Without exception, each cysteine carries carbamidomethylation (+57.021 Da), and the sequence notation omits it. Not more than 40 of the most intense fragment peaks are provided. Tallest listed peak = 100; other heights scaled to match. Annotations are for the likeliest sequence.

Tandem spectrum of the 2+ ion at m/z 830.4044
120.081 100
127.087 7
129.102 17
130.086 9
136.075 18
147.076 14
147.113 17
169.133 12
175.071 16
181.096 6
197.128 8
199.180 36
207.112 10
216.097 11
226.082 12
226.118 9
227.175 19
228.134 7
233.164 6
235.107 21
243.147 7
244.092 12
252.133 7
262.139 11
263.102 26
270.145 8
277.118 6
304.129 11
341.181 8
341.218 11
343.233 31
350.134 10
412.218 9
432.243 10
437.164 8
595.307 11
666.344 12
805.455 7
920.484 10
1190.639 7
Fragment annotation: -
Match: unidentified

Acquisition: Digested with trypsin. Fragmentation technique: HCD.